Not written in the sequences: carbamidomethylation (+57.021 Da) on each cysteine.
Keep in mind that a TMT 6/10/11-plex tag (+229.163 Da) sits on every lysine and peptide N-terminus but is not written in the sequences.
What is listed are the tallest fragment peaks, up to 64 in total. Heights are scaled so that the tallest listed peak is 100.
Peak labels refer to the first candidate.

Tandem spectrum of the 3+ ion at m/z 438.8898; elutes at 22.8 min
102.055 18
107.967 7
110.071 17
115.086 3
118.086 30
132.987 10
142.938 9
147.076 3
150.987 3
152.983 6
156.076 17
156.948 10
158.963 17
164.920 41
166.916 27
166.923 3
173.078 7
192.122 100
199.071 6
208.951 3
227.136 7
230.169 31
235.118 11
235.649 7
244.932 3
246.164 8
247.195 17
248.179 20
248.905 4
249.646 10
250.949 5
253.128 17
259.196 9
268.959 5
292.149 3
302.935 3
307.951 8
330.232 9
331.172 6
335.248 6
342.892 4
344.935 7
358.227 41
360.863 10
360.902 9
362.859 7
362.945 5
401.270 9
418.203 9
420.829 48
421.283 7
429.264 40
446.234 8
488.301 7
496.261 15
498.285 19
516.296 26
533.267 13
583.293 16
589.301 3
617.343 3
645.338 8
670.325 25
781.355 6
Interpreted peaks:
156.076,y1 +H
253.128,y2 +P
496.261,y4 +SR
583.293,y5 +S
292.149,y5++
670.325,y6 +S
358.227,b1 +Q
429.264,b2 +A
516.296,b3 +S
645.338,b4 +E
235.118,y2-H2O
781.355,y7-H2O
498.285,b3-H2O
330.232,a1
401.270,a2
488.301,a3
617.343,a4
331.172,internal SSR
418.203,internal SSSR
102.055,E immonium
110.071,H immonium
230.169,whole tag
Call: QASESSSRPH - 99%
Chemical formula: C50[13C]4H88N17[15N]O20; Share of listed intensity explained: 40%; Cleavages seen: 8 of 9; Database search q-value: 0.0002; Source protein: Uridine-cytidine kinase 2 (Uck2, Q99PM9); Organism: Mus musculus; Observed mass: 1313.648 Da; Order not shown by the fragments: S7-R8

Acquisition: This sample is of Mus musculus origin. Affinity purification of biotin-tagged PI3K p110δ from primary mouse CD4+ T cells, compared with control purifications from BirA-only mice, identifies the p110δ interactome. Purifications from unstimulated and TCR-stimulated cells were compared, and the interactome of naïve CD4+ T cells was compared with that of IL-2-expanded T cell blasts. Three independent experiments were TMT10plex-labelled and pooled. Sample details: material: CD4+ T cell blasts; extract: streptavidin affinity purification; mixed: p110δ-AviTag vs control pull-down, unstimulated vs TCR-stimulated. Protease for the digest: trypsin. How were the spectra acquired? On Q Exactive Plus, using HCD.